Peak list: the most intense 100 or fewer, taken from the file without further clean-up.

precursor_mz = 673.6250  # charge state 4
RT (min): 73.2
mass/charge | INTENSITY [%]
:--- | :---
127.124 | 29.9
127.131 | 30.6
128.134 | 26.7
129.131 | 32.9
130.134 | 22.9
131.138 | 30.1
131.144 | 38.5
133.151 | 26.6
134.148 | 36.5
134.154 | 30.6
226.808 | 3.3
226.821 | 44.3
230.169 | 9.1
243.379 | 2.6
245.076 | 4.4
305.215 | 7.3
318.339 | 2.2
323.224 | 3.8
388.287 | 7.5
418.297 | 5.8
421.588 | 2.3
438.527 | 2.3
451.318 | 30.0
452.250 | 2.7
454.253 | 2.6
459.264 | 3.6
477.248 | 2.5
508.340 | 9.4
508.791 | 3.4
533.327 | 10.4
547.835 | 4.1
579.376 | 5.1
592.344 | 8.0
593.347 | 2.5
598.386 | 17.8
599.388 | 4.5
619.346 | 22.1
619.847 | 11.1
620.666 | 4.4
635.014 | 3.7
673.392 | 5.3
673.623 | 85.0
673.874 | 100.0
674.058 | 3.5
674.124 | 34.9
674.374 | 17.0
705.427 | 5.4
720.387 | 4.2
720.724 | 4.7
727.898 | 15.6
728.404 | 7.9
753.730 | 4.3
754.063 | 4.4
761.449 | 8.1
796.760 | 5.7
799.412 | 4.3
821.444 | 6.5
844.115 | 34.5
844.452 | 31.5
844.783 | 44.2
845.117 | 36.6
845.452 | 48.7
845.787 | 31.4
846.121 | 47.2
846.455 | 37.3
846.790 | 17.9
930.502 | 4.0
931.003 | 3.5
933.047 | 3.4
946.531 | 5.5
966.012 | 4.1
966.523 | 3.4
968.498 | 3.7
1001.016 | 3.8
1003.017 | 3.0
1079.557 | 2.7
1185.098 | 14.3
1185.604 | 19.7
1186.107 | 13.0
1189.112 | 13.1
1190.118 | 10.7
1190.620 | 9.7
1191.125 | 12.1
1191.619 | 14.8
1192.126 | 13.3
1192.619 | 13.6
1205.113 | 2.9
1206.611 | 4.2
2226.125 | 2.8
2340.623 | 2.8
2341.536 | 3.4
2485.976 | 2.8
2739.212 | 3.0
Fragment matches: no ion series assigned
Top hit: no peptide assigned

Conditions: Enzyme used for proteolysis: trypsin. Note that the instrument was Orbitrap Fusion Lumos.